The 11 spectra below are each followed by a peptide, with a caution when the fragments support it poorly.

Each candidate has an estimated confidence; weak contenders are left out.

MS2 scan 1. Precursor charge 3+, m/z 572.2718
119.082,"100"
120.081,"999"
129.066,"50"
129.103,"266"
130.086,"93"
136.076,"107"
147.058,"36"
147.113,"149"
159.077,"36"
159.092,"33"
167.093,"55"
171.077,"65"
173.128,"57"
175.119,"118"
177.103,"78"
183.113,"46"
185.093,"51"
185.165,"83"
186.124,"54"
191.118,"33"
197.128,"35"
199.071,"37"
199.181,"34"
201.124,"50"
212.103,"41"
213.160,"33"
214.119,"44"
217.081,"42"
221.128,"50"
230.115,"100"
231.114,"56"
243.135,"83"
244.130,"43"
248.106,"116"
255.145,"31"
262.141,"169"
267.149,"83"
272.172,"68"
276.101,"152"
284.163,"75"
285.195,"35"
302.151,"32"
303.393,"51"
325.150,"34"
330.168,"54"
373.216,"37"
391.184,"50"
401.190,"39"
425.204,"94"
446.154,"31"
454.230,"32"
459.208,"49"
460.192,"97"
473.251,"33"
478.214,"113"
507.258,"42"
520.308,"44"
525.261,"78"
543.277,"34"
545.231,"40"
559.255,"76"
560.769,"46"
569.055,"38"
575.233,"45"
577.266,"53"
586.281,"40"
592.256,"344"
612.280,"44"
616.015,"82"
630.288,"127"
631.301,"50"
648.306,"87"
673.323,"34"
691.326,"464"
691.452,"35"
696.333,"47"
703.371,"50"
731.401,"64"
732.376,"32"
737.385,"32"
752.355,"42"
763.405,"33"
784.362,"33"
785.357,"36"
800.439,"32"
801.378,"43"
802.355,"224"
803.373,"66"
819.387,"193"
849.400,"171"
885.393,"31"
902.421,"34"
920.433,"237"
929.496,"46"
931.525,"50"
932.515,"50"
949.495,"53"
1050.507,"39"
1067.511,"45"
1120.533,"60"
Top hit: TC[+71.0371]TTVAFTQVNSEDK
Confidence: 75%
Explained peaks:
120.081  F immonium
129.103  y1-H2O
130.086  y1-NH3
147.113  y1
173.128  internal TV-CO
183.113  internal TV-H2O
186.124  internal VN-CO
199.071  internal SE-H2O
201.124  internal TV
212.103  internal TQ-H2O
214.119  internal VN
217.081  internal SE
230.115  internal TQ
244.130  y2-H2O
248.106  a2
262.141  y2
276.101  b2
391.184  y3
401.190  y7-H2O(2+)
446.154  internal NSED
460.192  b4-H2O
478.214  y4
559.255  b5-H2O
560.769  y10-H2O(2+)
575.233  y5-NH3
577.266  b5
592.256  y5
630.288  b6-H2O
648.306  b6
673.323  y6-H2O
691.326  y6
801.378  y7-H2O
802.355  y7-NH3
819.387  y7
902.421  y8-H2O
920.433  y8
1067.511  y9
1120.533  y10-H2O

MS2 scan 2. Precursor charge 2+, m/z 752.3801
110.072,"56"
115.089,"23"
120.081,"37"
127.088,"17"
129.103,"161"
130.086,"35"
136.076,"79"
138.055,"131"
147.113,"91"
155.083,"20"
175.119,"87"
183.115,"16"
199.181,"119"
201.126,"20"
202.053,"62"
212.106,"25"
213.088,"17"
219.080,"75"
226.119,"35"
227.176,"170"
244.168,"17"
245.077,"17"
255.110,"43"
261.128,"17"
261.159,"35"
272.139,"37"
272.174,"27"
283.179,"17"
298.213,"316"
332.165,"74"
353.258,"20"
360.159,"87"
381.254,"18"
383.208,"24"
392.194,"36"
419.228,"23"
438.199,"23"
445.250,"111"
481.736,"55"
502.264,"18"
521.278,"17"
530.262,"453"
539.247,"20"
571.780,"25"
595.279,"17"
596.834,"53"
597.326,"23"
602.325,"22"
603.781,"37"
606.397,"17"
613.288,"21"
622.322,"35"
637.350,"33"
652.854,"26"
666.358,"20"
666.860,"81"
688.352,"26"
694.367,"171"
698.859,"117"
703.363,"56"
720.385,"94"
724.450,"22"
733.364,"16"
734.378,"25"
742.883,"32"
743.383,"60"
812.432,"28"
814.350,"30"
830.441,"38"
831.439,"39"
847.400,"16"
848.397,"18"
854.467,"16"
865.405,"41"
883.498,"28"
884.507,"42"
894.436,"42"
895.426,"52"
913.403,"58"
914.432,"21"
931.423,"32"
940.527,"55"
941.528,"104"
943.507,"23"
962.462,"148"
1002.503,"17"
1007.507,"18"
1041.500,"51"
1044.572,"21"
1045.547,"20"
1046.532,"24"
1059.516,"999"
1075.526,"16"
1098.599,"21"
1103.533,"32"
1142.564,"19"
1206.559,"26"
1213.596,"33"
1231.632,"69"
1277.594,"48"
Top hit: LLAM[+15.9949]PPNETC[+71.0371]TVK
Confidence: 70%
Explained peaks:
129.103  y1-H2O
130.086  y1-NH3
147.113  y1
199.181  a2
219.080  internal AM[+15.9949]
227.176  b2
298.213  b3
332.165  internal LAM[+15.9949]
381.254  b4-CH4SO
438.199  internal PPNE
445.250  b4
481.736  y8(2+)
521.278  y4
530.262  y9(2+)
539.247  internal PPNET
571.780  y10-CH4SO(2+)
603.781  y10(2+)
622.322  y5
720.385  parent-CH4SO(2+)
733.364  y6-H2O
743.383  parent-H2O(2+)
847.400  y7-H2O
865.405  y7
962.462  y8
1041.500  y9-H2O
1059.516  y9
1206.559  y10
1213.596  y11-CH4SO
1277.594  y11

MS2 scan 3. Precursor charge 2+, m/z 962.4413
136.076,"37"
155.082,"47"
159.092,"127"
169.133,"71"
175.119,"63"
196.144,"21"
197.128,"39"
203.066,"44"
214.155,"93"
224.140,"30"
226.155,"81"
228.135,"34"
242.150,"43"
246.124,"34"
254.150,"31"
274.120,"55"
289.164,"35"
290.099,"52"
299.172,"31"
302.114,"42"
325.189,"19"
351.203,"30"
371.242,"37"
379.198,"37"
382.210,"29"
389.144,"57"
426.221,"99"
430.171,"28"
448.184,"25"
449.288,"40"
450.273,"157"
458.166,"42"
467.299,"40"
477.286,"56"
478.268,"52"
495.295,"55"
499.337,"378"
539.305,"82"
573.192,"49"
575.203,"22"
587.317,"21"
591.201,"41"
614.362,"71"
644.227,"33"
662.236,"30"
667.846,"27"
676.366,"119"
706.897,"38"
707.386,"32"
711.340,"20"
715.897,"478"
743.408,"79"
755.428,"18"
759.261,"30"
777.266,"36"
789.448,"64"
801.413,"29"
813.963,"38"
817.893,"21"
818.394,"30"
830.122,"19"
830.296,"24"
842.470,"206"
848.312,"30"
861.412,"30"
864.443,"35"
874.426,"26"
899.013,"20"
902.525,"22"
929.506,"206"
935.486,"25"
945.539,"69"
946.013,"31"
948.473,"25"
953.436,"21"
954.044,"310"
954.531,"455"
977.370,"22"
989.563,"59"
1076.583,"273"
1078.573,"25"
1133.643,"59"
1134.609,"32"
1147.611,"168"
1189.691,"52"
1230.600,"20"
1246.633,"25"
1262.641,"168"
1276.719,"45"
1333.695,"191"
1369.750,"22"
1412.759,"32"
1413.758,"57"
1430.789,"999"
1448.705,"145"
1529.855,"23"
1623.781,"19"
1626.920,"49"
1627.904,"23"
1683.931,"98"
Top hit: SDSWDADAFSVEDPVRK
Confidence: 99%
Molecular formula: C83H122N22O31 | Calculated mass: 1922.8646 Da | Backbone bonds with an ion: 12 of 16 | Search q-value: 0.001 | Protein match: Eukaryotic translation initiation factor 3 subunit J (EIF3J, O75822) | Protein positions: 11-27
Explained peaks:
159.092  W immonium
203.066  b2
290.099  b3
389.144  internal DSW
458.166  b4-H2O
499.337  y4
573.192  b5-H2O
591.201  b5
614.362  y5
644.227  b6-H2O
662.236  b6
743.408  y6
759.261  b7-H2O
777.266  b7
817.893  y14(2+)
818.394  y14(2+)+i
830.296  b8-H2O
842.470  y7
848.312  b8
861.412  y15(2+)
929.506  y8
953.436  parent-H2O(2+)
977.370  b9-H2O
1076.583  y9
1147.611  y10
1262.641  y11
1448.705  y13

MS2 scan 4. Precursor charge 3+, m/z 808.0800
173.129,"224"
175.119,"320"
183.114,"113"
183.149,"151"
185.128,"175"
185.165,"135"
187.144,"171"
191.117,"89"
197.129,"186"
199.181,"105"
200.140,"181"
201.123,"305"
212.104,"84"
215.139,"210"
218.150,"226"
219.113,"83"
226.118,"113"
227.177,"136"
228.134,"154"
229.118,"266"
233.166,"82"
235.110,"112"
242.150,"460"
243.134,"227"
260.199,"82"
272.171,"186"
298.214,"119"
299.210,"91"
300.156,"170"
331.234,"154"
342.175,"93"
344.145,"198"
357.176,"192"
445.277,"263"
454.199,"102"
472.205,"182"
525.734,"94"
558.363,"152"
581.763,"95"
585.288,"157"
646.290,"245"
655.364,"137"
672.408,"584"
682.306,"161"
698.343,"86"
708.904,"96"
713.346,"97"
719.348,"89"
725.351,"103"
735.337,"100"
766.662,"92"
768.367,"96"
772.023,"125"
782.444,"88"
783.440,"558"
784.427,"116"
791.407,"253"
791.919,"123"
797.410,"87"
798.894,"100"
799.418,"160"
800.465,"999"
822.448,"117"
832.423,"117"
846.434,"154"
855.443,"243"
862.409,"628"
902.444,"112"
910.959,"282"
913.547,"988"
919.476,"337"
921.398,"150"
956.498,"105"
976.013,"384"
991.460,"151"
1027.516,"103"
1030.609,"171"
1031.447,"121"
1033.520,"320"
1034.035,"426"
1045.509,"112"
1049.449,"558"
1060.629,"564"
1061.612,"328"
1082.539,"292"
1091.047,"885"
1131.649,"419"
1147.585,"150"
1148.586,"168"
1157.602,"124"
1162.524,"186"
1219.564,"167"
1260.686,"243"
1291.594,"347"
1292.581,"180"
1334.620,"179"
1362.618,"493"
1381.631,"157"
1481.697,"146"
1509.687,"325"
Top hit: GAIDDLQQGELEAFIQNLNLAK and a sodium ion in place of a proton (+21.982 Da), position not fixed by the fragments
Confidence: 90%
Protein match: CCAAT/enhancer-binding protein zeta (CEBPZ, Q03701) | Protein positions: 74-95
Explained peaks:
185.128  internal AI
191.117  internal AF-CO
200.140  y2-H2O
201.123  y2-NH3
215.139  internal LE-CO
218.150  y2
219.113  internal AF
228.134  internal NL
229.118  internal ID
242.150  b3
243.134  internal LE
300.156  internal AID
331.234  y3
342.175  internal NLN
344.145  internal IDD
357.176  b4
445.277  y4
454.199  b5-H2O
472.205  b5
558.363  y5
585.288  b6
672.408  y6
713.346  b7
783.440  y7-NH3
791.407  y14(2+)
800.465  y7
846.434  y15-H2O(2+)
855.443  y15(2+)
910.959  y16-NH3(2+)
913.547  y8
919.476  y16(2+)
976.013  y17(2+)
1031.447  b10-H2O
1033.520  y18(2+)
1049.449  b10
1060.629  y9
1082.539  y19-NH3(2+)
1091.047  y19(2+)
1131.649  y10
1147.585  y20(2+)
1162.524  b11
1260.686  y11
1291.594  b12
1334.620  a13
1362.618  b13
1481.697  a14
1509.687  b14

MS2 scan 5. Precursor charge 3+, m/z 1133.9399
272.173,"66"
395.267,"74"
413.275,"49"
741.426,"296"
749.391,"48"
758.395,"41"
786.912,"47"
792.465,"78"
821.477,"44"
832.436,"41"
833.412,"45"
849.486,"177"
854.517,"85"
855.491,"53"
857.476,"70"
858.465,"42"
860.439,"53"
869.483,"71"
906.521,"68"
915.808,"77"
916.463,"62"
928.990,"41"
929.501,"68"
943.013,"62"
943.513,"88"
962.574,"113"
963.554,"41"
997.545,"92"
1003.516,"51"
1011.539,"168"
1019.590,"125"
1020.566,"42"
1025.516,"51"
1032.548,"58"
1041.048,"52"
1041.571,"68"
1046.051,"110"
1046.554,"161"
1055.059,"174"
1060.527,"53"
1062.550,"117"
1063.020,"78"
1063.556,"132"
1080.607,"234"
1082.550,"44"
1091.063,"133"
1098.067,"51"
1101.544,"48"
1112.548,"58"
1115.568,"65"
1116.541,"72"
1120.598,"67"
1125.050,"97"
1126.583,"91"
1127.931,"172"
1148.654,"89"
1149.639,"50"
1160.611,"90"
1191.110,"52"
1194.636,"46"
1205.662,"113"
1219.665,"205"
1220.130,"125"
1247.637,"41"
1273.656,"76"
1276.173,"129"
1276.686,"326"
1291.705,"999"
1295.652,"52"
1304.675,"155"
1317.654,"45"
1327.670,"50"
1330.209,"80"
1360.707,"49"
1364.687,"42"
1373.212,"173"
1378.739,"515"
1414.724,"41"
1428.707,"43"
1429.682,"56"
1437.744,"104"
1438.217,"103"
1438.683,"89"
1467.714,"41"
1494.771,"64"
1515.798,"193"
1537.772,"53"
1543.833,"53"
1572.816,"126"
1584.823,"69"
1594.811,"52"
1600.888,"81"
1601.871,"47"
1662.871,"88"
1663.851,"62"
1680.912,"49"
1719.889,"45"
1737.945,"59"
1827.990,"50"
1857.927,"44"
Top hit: VLLSLEHGLWAPNLH[+57.0215]FHSPNPEIPALLDGR
Confidence: 30%
Not ruled out: VLLSLEHGLWAPNLHFH[+57.0215]SPNPEIPALLDGR (25%); VLLSLEH[+57.0215]GLWAPNLHFHSPNPEIPALLDGR (10%)
Too few site-determining ions to place the modification firmly.
Explained peaks (first sequence):
395.267  b4-H2O
413.275  b4
741.426  y7
749.391  y14-H2O(2+)
758.395  y14(2+)
792.465  b7
849.486  b8
854.517  y8
869.483  b15(2+)
928.990  y16(2+)
943.013  b16(2+)
943.513  b16(2+)+i
962.574  b9
1011.539  b17(2+)
1046.051  b18-H2O(2+)
1046.554  b18-NH3(2+)
1055.059  b18(2+)
1080.607  y10
1082.550  y19-NH3(2+)
1091.063  y19(2+)
1126.583  y20(2+)
1127.931  parent-H2O(3+)
1148.654  b10
1160.611  b20(2+)
1194.636  y11
1219.665  b11
1273.656  b22(2+)
1276.173  y22(2+)
1291.705  y12
1295.652  y23-H2O(2+)
1304.675  y23(2+)
1330.209  b23(2+)
1360.707  y13-H2O
1364.687  y24-NH3(2+)
1373.212  y24(2+)
1378.739  y13
1428.707  y25-H2O(2+)
1437.744  y25(2+)
1515.798  y14
1537.772  y27(2+)
1584.823  b28(2+)
1662.871  y15
1737.945  b15

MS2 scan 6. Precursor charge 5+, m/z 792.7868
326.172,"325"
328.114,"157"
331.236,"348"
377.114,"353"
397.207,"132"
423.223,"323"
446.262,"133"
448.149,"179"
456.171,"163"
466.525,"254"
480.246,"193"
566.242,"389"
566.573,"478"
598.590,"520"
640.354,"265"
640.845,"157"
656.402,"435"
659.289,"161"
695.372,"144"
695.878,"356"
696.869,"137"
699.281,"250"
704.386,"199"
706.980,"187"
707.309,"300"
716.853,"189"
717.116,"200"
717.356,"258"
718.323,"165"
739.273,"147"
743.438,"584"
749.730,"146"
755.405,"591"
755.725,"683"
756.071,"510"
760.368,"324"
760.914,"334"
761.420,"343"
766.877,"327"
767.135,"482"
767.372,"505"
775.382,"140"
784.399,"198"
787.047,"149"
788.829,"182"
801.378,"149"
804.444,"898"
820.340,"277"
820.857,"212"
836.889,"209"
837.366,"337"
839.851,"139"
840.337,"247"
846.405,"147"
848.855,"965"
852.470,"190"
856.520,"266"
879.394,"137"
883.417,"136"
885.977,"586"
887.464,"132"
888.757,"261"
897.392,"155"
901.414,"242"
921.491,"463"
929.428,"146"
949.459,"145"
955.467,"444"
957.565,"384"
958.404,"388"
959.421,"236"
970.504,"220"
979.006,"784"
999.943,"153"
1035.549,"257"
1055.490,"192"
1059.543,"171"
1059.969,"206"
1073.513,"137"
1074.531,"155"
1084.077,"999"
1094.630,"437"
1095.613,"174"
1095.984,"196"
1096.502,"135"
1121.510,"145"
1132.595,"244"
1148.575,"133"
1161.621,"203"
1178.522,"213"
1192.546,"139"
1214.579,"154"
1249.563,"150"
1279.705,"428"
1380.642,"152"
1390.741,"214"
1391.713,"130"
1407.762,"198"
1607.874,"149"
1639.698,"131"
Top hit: not identified

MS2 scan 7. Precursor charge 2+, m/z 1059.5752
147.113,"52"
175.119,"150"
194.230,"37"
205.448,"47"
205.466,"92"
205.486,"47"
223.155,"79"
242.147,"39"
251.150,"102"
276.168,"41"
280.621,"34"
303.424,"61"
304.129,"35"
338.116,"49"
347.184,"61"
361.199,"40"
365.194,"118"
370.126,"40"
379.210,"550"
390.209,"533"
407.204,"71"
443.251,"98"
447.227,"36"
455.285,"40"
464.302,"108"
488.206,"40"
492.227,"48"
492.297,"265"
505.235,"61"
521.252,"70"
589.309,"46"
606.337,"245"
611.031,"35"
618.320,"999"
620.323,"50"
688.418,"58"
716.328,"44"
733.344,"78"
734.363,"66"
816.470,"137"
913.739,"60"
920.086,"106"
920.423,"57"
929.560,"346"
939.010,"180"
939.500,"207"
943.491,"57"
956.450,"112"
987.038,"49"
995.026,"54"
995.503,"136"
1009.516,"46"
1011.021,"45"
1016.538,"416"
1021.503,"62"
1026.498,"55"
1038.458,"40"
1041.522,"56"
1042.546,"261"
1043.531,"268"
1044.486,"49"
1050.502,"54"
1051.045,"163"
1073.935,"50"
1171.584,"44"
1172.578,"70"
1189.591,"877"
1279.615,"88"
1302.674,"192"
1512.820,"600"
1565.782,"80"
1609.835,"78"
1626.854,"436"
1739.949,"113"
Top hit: LQHINPLLPAC[+71.0371]LNKEESK
Confidence: 70%
Explained peaks:
147.113  y1
223.155  internal HI-CO
242.147  b2
251.150  internal HI
361.199  b3-H2O
365.194  internal HIN
379.210  b3
464.302  a4
492.227  y4
492.297  b4
589.309  b5-NH3
606.337  b5
620.323  y5
734.363  y6
816.470  b7
929.560  b8
939.010  y16(2+)
1021.503  y8
1051.045  parent-NH3(2+)
1171.584  y10-H2O
1172.578  y10-NH3
1189.591  y10
1302.674  y11
1512.820  y13
1609.835  y14-NH3
1626.854  y14
1739.949  y15

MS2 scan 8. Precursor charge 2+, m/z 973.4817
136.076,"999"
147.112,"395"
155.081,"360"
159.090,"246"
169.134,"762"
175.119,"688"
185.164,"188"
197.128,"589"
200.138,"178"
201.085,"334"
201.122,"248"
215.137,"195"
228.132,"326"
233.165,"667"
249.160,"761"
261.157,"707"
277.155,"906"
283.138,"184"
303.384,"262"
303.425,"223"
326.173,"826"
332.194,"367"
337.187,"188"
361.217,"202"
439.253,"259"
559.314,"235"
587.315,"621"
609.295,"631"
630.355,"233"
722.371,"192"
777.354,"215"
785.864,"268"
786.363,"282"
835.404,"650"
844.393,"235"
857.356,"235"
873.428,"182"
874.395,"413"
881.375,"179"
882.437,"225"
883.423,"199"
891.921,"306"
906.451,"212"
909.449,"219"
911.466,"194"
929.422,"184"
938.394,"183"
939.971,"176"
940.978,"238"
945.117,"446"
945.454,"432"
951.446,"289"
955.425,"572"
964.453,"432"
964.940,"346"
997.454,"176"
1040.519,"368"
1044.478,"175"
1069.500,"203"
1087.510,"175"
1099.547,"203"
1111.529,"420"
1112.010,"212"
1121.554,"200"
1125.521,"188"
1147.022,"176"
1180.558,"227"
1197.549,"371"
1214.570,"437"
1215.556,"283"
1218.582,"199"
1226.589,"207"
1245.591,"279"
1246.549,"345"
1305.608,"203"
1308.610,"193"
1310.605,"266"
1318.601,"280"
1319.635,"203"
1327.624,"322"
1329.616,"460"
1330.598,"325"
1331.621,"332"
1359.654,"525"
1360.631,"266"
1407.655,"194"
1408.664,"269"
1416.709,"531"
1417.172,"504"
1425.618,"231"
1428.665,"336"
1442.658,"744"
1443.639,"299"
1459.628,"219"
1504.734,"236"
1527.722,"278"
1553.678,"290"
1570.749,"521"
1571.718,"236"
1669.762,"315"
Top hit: YLVQDTDEFILPTGANK with a sodium ion in place of a proton (+21.982 Da); the site is not settled
Confidence: 90%
Explained peaks:
136.076  Y immonium
147.112  y1
249.160  a2
261.157  y2
277.155  b2
332.194  y3
587.315  y6
777.354  y14-NH3(2+)
785.864  y14(2+)
786.363  y14(2+)+i
835.404  y15(2+)
857.356  b7
883.423  y16-NH3(2+)
1226.589  y11
1246.549  b10
1310.605  y12-NH3
1359.654  b11
1442.658  y13
1570.749  y14

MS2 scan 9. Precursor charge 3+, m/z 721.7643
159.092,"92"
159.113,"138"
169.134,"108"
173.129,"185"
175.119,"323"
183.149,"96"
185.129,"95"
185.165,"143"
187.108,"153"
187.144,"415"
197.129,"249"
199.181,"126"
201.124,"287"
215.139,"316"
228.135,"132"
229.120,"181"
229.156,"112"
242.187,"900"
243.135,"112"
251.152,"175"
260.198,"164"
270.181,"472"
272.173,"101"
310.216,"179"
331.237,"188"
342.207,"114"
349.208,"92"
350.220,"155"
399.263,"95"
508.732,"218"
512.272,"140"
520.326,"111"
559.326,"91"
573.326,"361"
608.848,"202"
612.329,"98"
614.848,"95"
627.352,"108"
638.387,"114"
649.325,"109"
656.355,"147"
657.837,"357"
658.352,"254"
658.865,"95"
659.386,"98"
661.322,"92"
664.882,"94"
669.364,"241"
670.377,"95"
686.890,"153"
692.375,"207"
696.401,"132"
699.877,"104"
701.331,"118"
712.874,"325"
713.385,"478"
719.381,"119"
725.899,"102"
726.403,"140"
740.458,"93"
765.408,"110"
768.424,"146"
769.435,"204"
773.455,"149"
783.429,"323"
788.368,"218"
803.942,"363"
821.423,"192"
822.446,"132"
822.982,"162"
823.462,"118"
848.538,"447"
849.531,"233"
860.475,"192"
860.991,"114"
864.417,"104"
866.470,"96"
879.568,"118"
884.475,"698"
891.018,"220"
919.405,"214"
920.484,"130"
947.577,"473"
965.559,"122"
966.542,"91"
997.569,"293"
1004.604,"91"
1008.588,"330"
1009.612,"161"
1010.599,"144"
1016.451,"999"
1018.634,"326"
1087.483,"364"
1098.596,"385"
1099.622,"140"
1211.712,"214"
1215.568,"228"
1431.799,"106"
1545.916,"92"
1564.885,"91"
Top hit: [+57.0215]-VLLHVLFEHAVGYALLALK
Confidence: 70%
Explained peaks:
228.135  internal AVG
242.187  a2
260.198  y2
270.181  b2
331.237  y3
350.220  internal LHV
520.326  b4
573.326  b9(2+)
608.848  b10(2+)
686.890  b12(2+)
768.424  b13(2+)
803.942  b14(2+)
848.538  y8
860.475  b15(2+)
891.018  y16(2+)
1008.588  b8
1018.634  y10
1431.799  y13

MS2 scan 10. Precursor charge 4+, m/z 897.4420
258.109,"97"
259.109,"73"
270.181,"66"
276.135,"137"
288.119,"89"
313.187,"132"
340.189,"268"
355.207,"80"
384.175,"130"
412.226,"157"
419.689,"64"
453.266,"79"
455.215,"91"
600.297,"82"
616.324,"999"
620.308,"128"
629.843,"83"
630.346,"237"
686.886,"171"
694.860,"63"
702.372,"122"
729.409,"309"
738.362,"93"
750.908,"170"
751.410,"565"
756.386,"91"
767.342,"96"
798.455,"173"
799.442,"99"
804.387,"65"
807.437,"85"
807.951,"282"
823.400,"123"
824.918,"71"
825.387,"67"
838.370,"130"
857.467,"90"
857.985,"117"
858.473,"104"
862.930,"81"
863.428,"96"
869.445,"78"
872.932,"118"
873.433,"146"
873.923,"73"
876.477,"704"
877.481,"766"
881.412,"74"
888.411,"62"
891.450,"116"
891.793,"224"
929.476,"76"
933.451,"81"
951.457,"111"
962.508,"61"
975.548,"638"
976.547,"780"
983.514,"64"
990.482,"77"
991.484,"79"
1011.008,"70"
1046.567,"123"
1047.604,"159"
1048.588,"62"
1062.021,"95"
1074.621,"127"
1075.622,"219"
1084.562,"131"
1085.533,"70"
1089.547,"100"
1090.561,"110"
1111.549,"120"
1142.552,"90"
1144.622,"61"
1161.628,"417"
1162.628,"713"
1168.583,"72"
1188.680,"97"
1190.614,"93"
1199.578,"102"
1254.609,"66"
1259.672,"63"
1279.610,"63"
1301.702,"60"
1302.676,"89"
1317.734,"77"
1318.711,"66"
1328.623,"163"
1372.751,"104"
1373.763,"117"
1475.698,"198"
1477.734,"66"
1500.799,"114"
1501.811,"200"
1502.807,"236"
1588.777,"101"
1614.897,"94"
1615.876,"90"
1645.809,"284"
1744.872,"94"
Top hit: FQSSAVM[+15.9949]ALQEASEAYLVGLFEDTNLC[+57.0215]AIH[+57.0215]AK
Confidence: 70%
Explained peaks:
259.109  b2-NH3
276.135  b2
412.226  y3
600.297  y10(2+)
620.308  b6
738.362  y12(2+)
756.386  y6
767.342  b7
823.400  y14(2+)
838.370  b8
872.932  y15(2+)
873.433  y15(2+)+i
929.476  y16(2+)
933.451  b9-H2O
951.457  b9
983.514  y8
1011.008  y17(2+)
1084.562  y9
1199.578  y10
1254.609  y22(2+)
1279.610  b12
1328.623  y11
1475.698  y12
1588.777  y13
1645.809  y14
1744.872  y15

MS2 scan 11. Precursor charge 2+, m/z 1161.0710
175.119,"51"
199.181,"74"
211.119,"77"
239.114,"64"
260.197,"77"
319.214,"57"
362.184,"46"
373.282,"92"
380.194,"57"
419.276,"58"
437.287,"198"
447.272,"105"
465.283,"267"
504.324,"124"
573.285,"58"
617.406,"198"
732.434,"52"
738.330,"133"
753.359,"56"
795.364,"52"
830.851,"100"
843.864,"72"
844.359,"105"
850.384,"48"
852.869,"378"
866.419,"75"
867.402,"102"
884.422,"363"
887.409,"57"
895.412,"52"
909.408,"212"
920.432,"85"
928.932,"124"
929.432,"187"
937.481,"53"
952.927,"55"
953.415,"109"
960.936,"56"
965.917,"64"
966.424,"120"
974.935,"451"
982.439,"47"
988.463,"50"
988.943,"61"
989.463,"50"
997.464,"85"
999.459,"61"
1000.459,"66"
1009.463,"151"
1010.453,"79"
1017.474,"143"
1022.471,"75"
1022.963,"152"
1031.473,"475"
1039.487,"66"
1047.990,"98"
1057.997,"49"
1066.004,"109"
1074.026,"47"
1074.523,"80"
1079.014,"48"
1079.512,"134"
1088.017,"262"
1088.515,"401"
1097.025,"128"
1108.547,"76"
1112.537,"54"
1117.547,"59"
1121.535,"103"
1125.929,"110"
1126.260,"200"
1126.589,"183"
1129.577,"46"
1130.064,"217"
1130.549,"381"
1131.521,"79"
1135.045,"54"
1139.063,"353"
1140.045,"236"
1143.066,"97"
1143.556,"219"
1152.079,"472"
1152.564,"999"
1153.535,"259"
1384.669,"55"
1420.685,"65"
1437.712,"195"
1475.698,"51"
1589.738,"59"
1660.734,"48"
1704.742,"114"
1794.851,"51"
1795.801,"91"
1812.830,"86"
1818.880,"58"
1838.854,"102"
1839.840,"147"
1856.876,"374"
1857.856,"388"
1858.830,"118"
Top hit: IITHPNFNGNTLDNDIMLIK and a potassium ion in place of a proton (+37.956 Da), position not fixed by the fragments
Confidence: 90%
Protein match: Trypsin (P00761) | Protein positions: 78-97
Explained peaks:
199.181  a2
211.119  internal TH-CO
239.114  internal TH
260.197  y2
373.282  y3
437.287  a4
447.272  b4-H2O
465.283  b4
504.324  y4
617.406  y5
732.434  y6
738.330  b13(2+)
795.364  b14(2+)
843.864  b15-H2O(2+)
844.359  b15-NH3(2+)
852.869  b15(2+)
909.408  b16(2+)
920.432  y16-NH3(2+)
928.932  y16(2+)
929.432  y16(2+)+i
937.481  b8
965.917  b17-H2O(2+)
966.424  b17-NH3(2+)
974.935  b17(2+)
982.439  y8-NH3
988.463  y17-H2O(2+)
988.943  y17-NH3(2+)
997.464  y17(2+)
999.459  y8
1000.459  y8+i
1022.471  b18-H2O(2+)
1022.963  b18-NH3(2+)
1031.473  b18(2+)
1039.487  y18-NH3(2+)
1047.990  y18(2+)
1079.014  b19-H2O(2+)
1079.512  b19-NH3(2+)
1088.017  b19(2+)
1088.515  b19(2+)+i
1108.547  b10
1112.537  y9
1152.079  parent-H2O(2+)
1152.564  parent-NH3(2+)
1384.669  y12
1589.738  b14
1704.742  b15
1838.854  y16-H2O
1839.840  y16-NH3
1856.876  y16

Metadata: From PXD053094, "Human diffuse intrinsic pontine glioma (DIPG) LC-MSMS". Biological source: Homo sapiens. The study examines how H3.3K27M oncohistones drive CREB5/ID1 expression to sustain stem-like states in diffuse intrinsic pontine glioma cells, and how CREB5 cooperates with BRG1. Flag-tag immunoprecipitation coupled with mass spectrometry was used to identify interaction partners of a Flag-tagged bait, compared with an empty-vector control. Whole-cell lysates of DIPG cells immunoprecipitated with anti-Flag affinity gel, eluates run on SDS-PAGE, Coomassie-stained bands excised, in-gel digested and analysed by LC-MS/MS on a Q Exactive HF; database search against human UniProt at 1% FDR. Experimental condition: material: anti-Flag immunoprecipitate from whole-cell lysate; extract: Flag affinity pull-down, SDS-PAGE gel bands. The digest was prepared with trypsin. For these measurements the instrument was Q Exactive HF and fragmentation was done by HCD.